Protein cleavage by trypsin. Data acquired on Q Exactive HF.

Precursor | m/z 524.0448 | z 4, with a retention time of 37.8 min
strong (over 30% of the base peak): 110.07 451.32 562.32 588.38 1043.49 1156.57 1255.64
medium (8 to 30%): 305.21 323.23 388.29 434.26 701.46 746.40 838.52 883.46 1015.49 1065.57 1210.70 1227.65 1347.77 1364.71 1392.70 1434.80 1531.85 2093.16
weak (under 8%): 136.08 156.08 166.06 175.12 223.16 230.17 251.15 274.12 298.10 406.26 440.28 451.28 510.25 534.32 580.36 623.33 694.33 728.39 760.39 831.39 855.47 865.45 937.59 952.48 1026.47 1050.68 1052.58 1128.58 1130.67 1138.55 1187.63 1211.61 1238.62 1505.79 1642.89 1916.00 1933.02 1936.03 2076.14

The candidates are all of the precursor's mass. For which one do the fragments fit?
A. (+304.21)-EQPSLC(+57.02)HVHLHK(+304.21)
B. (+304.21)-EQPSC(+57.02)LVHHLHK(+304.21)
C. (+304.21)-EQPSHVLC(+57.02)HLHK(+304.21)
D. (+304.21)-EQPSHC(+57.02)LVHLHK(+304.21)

D fits best. A count of matched b and y ions gives 15 for A, 13 for B, 15 for C and 19 for D.

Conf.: secure, 99%
Marked peaks:
immonium H: 110.07
int(HL-CO): 223.16
int(HL): 251.15
int(C(+57.02)L): 274.12
int(HC(+57.02)): 298.10
tag ion: 305.21
a1: 406.26
b1: 434.26
y1: 451.32
int(HC(+57.02)LV): 510.25
a2: 534.32
b2: 562.32
y2: 588.38
int(PSHC(+57.02)LV): 694.33
y3: 701.46
b4-H2O: 728.39
b4: 746.40
y4: 838.52
a5: 855.47
b5-H2O: 865.45
b5: 883.46
y5: 937.59
a6: 1015.49
b6-NH3: 1026.47
b6: 1043.49
y6: 1050.68
a7: 1128.58
b7-H2O: 1138.55
b7: 1156.57
y7: 1210.70
a8: 1227.65
b8-NH3: 1238.62
b8: 1255.64
y8: 1347.77
a9: 1364.71
b9: 1392.70
y9: 1434.80
b10: 1505.79
y10: 1531.85
y11-NH3: 1642.89
precursor: 2093.16